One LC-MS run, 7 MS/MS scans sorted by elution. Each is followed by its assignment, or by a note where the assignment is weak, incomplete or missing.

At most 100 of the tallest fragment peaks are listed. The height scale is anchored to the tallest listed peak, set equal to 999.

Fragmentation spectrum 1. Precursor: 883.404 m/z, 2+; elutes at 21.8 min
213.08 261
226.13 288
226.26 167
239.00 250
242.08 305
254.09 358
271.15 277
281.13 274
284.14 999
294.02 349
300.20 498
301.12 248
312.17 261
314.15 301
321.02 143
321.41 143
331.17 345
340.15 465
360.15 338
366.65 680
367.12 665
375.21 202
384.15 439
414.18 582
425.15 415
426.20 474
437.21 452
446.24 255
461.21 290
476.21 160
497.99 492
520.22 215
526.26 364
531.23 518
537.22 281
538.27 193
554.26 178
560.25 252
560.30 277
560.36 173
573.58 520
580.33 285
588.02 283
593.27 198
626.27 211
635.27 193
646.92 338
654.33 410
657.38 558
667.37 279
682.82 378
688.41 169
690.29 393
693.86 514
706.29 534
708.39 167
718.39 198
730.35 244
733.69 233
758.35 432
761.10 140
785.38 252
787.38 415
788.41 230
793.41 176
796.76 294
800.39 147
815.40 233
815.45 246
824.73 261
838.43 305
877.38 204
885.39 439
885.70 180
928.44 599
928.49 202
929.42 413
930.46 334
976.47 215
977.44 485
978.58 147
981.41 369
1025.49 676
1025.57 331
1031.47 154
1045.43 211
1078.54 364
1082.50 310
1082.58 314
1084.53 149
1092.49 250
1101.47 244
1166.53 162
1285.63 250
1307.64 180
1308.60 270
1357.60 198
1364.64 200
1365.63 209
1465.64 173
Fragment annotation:
301.12: b3
384.15: b4-H2O
526.26: y6-H2O
654.33: y14 2+
682.82: y15 2+
815.40: y9
928.44: y10
1025.49: y11
1082.50: y12
1307.64: y14
1364.64: y15
Suggested sequence: NGETGPQGPP[+15.9949]GP[+15.9949]TGPAGDK
Confidence in the match: speculative
Lower-ranked matches: NGETGPQGPP[+15.9949]GPTGP[+15.9949]AGDK [speculative]
The peaks do not settle the modification site.
Measured neutral mass: 1764.793 Da

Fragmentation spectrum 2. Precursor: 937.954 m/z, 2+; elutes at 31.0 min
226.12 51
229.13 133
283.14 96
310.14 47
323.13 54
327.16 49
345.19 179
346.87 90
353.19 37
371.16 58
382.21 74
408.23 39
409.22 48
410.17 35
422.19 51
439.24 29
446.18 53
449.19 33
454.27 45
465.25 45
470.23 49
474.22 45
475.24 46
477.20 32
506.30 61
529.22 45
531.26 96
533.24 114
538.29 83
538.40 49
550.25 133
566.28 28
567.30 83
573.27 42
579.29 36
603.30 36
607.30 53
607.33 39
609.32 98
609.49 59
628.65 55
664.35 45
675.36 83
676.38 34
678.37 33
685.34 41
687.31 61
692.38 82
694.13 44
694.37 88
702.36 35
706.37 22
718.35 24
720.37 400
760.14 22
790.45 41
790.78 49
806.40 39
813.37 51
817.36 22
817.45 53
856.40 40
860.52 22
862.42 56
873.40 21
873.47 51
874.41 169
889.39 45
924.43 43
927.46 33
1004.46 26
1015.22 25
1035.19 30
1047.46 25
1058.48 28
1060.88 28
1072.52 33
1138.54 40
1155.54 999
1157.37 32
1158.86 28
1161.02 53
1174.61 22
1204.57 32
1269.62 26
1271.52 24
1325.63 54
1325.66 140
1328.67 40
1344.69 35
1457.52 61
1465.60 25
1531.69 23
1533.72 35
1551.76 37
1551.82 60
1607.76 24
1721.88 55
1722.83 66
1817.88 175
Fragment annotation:
345.19: y3
474.22: y4
531.26: y5
533.24: b6-NH3
550.25: b6
685.34: y7-H2O
702.36: b8-H2O
718.35: y15-H2O 2+
720.37: b8
856.40: y9-NH3
873.40: y9
1058.48: y11
1155.54: y12
1325.63: y14
1533.72: y16-NH3
1607.76: y17
1817.88: y19
Suggested sequence: GPP[+15.9949]GPQGLPGQP[+15.9949]GTAGEP[+15.9949]GR
Confidence in the match: speculative
Lower-ranked matches: nothing close
Measured neutral mass: 1873.893 Da

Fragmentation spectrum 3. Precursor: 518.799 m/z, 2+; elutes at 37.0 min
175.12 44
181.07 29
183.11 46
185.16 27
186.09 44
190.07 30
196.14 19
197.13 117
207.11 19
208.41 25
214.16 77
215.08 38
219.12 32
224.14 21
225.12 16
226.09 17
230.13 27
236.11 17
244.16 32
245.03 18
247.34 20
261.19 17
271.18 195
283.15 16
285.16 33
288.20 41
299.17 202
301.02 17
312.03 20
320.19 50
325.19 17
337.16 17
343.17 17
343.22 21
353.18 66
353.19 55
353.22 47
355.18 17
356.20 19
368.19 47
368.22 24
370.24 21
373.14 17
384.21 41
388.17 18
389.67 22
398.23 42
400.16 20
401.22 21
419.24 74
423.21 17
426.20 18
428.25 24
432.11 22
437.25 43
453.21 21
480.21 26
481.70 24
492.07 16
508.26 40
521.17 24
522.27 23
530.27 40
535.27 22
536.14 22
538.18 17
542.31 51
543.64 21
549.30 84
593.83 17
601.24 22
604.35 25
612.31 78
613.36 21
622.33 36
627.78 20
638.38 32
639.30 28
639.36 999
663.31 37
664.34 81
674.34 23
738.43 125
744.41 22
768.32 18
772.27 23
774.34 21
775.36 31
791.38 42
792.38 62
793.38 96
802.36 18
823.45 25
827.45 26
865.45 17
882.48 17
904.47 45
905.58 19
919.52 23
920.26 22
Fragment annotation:
175.12: y1
186.09: b3
271.18: a4
299.17: b4
320.19: y7 2+
428.25: y4
542.31: y6
622.33: y7-NH3
639.36: y7
738.43: y8
Suggested sequence: AGGLVPGGPGVR
Confidence in the match: firm
Lower-ranked matches: nothing close
Theoretical neutral mass: 1035.5825 Da
Measured neutral mass: 1035.583 Da
Cleavage: one end was not made by the enzyme

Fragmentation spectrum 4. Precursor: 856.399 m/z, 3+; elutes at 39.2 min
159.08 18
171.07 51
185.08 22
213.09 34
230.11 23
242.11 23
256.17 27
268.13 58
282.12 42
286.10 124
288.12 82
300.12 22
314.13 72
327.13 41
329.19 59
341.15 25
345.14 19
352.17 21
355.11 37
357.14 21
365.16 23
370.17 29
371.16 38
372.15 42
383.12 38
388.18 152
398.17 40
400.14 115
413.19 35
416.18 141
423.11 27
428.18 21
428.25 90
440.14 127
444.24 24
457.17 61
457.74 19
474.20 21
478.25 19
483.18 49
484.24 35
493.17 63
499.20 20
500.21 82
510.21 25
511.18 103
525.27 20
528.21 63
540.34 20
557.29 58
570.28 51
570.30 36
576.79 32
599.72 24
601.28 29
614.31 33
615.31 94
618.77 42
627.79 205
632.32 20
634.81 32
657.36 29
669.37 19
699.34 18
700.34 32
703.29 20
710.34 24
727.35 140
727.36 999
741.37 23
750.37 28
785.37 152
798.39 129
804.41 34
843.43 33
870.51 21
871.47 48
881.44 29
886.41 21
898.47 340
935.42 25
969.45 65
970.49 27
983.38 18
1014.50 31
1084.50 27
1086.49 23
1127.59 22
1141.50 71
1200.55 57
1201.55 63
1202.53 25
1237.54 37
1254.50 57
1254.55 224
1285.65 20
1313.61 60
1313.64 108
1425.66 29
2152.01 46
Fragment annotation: no ion series assigned
Suggested sequence: unassigned
Measured neutral mass: 2566.175 Da

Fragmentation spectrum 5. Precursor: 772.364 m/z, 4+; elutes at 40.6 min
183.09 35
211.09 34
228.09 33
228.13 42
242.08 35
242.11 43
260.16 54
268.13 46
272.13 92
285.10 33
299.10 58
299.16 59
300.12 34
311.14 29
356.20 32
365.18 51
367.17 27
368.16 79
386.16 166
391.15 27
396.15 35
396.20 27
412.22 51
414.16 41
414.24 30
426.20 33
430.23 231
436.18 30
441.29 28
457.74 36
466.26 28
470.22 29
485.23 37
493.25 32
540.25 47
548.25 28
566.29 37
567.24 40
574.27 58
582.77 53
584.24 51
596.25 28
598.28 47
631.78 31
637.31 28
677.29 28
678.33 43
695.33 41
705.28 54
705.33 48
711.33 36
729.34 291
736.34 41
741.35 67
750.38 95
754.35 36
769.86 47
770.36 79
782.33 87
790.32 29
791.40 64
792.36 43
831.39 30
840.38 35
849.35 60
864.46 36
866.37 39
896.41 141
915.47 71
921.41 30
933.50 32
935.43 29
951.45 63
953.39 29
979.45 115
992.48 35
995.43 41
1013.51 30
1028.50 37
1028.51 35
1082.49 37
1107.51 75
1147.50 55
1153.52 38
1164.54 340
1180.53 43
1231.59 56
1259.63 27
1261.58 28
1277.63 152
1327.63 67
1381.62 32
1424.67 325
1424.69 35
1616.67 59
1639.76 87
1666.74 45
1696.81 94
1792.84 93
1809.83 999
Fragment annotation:
242.08: b3-H2O
260.16: y2
268.13: internal-GPP[+15.9949]
272.13: internal-P[+15.9949]GT
299.10: b4-H2O
300.12: internal-P[+15.9949]GE
365.18: internal-PP[+15.9949]GP
396.15: b5-H2O
412.22: y4-H2O
414.16: b5
430.23: y4
457.74: y9 2+
493.25: internal-PP[+15.9949]GPQ
566.29: internal-P[+15.9949]GPQGL
584.24: b7
598.28: y6-H2O
711.33: y7-H2O
729.34: y7
741.35: y15 2+
769.86: y16 2+
770.36: y16 2+ 13C
840.38: y18-NH3 2+
849.35: b10-NH3
866.37: b10
896.41: y19-H2O 2+
979.45: b11
1028.50: y10
1107.51: b12
1147.50: b13-NH3
1164.54: b13
1277.63: b14
1327.63: y13
1424.67: y14
1639.76: y17
1809.83: y19
Suggested sequence: GDSGPP[+15.9949]GPQGLQGIP[+15.9949]GTGGPP[+15.9949]GENGKP[+15.9949]GEP[+15.9949]GP[+15.9949]K
Confidence in the match: fair
Lower-ranked matches: nothing close
Measured neutral mass: 3085.427 Da

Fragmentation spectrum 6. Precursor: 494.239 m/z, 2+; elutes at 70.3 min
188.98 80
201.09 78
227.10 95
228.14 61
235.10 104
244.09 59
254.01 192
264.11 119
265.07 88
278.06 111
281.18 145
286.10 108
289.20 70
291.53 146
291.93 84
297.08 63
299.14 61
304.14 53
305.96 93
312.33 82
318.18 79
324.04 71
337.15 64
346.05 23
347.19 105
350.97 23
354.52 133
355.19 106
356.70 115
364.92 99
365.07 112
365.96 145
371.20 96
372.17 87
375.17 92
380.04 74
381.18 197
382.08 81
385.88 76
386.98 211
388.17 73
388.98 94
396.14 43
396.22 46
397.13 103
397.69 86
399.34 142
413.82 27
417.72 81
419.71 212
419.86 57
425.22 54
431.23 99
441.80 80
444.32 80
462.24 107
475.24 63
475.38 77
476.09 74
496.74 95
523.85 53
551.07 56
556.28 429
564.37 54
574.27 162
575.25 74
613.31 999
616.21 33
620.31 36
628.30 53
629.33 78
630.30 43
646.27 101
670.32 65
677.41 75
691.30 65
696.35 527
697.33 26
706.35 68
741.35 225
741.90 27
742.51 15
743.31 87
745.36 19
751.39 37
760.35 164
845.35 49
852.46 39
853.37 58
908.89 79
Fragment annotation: no ion series assigned
Suggested sequence: unknown
Measured neutral mass: 986.463 Da

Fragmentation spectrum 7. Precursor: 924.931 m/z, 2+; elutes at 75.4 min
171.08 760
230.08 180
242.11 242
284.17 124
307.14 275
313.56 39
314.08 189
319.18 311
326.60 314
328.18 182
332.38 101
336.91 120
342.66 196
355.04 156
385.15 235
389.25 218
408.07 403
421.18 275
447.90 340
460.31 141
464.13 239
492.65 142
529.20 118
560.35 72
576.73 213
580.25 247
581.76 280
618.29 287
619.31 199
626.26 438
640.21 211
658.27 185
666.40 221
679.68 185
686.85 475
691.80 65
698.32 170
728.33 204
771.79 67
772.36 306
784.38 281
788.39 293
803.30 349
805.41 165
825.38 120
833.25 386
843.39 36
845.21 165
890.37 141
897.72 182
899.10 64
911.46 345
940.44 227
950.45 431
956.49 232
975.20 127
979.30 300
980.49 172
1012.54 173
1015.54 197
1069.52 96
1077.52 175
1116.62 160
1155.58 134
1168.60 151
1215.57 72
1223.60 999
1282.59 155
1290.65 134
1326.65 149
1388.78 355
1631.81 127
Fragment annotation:
171.08: b2
319.18: y3
618.29: y6
626.26: b7
698.32: y7-NH3
772.36: y8
825.38: y9-H2O
843.39: y9
956.49: y10
1077.52: b12
1223.60: y13
1326.65: b15-H2O
Suggested sequence: GP[+15.9949]P[+15.9949]GPMGPP[+15.9949]GLAGPP[+15.9949]GESGR
Confidence in the match: speculative
Lower-ranked matches: GPP[+15.9949]GPM[+15.9949]GPP[+15.9949]GLAGPP[+15.9949]GESGR [speculative]
The peaks do not settle the modification site.
Measured neutral mass: 1847.847 Da

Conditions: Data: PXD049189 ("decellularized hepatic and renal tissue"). Sample species: Mus musculus. Proteolysis was carried out with trypsin. The mass spectrometer used for acquisition was impact II.